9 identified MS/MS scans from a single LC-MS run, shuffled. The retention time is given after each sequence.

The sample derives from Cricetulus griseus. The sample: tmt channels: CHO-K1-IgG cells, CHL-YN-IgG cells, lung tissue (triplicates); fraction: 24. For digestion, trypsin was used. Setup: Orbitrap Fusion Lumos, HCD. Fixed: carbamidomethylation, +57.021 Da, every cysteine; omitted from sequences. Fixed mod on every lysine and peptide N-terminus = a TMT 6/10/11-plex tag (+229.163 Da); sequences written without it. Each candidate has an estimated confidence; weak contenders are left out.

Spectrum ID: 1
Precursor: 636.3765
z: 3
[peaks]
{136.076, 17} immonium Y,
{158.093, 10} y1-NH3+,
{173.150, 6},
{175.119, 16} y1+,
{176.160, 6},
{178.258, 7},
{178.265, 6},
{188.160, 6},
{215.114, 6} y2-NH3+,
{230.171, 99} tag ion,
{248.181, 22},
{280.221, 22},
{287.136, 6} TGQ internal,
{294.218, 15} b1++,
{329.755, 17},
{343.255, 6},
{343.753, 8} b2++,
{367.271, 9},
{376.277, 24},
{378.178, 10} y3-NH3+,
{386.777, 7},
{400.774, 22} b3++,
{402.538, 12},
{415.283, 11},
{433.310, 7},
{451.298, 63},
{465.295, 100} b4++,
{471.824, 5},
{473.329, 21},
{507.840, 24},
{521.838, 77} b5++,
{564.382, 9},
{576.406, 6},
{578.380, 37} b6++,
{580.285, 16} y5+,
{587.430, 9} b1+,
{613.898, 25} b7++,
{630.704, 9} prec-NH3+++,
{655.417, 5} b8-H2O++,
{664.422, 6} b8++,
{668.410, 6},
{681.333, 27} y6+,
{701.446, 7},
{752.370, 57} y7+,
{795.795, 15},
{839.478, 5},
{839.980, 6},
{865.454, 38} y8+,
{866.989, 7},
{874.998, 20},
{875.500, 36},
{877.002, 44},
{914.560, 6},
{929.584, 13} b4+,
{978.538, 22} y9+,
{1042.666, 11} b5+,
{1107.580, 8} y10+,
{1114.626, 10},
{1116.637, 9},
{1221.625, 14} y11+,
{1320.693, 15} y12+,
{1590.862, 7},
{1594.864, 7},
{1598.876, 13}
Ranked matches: {"KVNELIATGQYGR": 0.99}
RT (min): 50.0

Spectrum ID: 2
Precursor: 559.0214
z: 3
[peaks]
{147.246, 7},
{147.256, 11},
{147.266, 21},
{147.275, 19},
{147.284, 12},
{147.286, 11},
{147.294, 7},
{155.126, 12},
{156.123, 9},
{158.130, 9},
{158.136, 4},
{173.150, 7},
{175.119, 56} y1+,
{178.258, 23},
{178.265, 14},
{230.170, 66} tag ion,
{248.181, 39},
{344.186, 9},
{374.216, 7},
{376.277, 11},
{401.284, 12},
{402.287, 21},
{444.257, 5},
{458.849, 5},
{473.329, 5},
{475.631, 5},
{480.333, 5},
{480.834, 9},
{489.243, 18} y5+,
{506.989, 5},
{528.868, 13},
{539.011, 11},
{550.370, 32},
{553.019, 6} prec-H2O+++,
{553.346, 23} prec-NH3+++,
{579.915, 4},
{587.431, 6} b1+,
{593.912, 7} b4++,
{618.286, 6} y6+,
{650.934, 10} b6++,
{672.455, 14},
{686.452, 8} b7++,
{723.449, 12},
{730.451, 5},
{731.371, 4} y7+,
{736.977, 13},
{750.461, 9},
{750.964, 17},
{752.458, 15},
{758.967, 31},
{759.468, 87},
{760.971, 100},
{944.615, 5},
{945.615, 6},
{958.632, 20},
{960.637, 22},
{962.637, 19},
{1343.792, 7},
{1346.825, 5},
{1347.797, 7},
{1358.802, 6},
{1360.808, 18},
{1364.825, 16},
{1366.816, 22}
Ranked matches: {"KKLEGGAER": 0.99}
RT (min): 26.1

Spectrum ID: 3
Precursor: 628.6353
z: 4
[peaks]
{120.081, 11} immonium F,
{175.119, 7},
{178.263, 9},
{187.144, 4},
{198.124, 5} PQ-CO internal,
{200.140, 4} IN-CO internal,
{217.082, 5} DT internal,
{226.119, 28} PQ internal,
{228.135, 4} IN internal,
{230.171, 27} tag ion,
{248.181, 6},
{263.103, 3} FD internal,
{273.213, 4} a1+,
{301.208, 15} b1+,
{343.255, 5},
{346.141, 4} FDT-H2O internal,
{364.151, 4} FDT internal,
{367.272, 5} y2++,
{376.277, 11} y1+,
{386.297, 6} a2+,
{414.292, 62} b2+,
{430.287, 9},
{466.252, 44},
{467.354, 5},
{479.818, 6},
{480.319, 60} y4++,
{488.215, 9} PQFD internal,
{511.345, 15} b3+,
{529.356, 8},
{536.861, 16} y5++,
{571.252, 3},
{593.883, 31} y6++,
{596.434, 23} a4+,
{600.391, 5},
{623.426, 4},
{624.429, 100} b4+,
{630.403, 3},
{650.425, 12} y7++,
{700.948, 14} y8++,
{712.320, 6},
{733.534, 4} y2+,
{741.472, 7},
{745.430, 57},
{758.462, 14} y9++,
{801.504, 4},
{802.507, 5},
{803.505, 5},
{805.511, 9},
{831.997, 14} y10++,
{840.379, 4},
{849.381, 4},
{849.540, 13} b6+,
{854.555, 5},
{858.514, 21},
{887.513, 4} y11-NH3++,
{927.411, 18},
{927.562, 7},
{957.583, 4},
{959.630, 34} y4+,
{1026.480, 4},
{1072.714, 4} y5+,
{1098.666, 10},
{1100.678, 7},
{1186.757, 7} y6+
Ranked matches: {"ALPLPQFDTINLPEKK": 0.99}
RT (min): 67.8

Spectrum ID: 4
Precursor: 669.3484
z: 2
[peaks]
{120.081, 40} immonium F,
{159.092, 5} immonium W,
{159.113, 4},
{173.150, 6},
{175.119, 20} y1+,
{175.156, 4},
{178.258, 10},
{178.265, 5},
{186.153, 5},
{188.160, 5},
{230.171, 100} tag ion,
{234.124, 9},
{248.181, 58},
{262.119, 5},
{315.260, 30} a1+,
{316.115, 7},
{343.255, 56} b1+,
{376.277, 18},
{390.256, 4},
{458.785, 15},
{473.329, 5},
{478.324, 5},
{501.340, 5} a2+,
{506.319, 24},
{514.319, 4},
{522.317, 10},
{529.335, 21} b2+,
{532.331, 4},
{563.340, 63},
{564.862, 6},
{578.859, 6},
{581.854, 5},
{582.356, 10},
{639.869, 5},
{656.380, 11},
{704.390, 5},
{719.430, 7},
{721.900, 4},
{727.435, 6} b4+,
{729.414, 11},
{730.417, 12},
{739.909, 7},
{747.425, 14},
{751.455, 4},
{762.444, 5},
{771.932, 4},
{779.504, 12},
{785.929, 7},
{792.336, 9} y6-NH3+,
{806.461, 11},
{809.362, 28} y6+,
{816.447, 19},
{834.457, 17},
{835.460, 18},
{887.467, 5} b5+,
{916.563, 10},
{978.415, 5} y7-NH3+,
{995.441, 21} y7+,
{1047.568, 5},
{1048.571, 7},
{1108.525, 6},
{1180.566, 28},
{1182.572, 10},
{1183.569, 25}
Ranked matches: {"LWPTCFER": 0.99}
RT (min): 64.6

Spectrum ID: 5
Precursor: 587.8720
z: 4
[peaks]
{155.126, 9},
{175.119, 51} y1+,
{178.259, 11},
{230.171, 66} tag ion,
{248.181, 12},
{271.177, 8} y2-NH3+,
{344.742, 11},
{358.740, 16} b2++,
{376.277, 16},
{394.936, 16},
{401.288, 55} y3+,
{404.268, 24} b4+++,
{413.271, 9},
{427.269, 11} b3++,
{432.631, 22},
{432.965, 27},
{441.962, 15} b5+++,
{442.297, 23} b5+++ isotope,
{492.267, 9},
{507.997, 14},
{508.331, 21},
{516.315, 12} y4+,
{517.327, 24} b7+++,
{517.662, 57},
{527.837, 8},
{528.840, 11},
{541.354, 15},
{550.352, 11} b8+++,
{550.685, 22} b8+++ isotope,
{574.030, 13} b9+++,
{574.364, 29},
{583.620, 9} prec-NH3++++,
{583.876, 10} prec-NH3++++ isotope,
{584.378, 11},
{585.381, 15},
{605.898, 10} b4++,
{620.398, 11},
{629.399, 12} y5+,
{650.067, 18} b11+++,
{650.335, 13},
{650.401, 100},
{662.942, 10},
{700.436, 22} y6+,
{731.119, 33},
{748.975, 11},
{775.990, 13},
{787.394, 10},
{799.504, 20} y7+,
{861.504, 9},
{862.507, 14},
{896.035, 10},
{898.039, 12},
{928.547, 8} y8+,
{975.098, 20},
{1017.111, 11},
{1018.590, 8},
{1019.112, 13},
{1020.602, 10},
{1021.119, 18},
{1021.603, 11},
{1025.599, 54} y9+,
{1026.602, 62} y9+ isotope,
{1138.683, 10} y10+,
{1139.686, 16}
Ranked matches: {"KEHKLPEVALDLLR": 0.99}
RT (min): 59.5

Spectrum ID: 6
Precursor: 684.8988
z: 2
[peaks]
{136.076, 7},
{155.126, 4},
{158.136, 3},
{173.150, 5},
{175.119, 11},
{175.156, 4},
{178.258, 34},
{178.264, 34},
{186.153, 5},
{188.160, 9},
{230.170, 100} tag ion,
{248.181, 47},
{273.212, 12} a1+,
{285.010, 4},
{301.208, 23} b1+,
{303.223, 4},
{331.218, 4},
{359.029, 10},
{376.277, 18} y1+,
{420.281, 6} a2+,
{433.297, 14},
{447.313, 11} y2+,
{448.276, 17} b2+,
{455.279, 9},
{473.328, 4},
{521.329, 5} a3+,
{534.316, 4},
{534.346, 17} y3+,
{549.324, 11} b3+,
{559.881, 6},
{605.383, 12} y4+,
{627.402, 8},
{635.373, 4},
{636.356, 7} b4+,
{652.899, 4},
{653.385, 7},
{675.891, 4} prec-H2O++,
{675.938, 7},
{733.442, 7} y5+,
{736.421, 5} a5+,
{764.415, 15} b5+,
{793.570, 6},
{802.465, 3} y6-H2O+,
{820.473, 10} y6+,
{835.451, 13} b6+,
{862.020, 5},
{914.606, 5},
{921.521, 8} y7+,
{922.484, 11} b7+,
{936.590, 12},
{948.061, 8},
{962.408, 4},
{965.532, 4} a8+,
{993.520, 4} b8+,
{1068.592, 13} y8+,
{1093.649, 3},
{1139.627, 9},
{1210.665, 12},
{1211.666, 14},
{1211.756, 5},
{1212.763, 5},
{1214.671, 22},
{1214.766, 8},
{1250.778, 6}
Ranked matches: {"AFTSQASAK": 0.99}
RT (min): 37.7

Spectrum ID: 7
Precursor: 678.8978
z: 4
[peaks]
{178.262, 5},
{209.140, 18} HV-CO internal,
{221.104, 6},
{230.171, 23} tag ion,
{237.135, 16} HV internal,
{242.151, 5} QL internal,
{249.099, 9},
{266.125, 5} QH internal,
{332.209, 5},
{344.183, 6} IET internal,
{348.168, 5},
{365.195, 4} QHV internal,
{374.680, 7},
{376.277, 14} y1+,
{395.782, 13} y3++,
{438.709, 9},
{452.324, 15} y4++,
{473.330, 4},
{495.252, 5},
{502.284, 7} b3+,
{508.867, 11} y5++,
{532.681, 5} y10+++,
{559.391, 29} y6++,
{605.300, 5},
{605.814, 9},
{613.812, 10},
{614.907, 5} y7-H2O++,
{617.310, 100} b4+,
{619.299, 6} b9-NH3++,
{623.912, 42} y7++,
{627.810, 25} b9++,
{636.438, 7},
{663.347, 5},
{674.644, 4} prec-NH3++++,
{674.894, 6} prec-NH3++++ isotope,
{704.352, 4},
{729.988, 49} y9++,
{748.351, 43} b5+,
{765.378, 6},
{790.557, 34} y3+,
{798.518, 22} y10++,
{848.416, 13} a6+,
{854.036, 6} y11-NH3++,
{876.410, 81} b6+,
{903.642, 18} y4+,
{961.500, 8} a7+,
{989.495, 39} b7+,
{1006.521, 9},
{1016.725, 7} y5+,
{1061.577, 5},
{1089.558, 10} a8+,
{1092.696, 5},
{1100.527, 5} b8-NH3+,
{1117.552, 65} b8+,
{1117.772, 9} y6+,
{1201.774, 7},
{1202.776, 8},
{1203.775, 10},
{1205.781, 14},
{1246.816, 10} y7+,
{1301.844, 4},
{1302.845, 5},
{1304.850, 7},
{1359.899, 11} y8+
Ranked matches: {"GTNDMQLQHVIETLIGKK": 0.99}
RT (min): 74.8

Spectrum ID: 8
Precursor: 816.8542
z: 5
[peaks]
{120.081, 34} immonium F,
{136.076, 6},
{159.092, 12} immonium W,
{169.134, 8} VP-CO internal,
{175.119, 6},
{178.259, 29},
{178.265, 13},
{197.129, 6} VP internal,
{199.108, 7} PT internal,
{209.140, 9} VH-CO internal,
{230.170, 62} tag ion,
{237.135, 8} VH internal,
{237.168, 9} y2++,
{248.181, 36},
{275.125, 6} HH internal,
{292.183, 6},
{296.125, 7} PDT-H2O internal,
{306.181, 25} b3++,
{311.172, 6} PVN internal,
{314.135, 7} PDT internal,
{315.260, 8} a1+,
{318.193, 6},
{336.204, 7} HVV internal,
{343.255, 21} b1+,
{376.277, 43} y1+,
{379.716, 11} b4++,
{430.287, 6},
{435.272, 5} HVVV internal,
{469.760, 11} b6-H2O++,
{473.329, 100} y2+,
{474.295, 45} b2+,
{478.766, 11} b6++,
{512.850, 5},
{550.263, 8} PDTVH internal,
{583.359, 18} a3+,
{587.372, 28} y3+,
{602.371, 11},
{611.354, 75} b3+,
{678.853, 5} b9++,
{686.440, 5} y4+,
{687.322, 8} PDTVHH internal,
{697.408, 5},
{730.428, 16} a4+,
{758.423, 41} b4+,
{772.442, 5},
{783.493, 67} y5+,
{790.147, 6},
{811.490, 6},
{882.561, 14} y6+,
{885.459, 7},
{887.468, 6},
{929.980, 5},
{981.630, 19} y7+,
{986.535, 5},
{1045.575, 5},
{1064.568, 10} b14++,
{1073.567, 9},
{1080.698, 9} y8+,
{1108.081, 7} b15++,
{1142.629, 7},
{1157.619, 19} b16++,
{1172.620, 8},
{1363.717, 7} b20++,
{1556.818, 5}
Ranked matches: {"IMHFPTWVDLKGEDSVPDTVHHVVVPVNPK": 0.99}
RT (min): 65.9

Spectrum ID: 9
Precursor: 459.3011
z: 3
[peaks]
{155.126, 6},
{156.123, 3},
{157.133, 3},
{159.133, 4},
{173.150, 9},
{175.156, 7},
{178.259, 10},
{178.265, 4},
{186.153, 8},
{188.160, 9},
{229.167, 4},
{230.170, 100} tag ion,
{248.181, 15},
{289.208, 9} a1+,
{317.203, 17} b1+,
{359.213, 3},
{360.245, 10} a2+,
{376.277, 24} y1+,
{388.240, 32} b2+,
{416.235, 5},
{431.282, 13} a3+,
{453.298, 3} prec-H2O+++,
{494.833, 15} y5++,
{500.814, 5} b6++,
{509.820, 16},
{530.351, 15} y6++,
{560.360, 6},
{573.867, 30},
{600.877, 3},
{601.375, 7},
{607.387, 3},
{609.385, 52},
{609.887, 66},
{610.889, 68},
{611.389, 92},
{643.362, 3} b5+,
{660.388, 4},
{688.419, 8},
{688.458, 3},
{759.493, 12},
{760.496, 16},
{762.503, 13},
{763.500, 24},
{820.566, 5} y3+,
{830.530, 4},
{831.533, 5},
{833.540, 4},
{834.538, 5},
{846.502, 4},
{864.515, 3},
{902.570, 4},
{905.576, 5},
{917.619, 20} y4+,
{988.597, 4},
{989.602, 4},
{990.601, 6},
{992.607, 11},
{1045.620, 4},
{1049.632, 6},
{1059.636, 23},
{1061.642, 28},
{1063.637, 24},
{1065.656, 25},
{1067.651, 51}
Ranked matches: {"SAAPSKK": 0.99}
RT (min): 23.9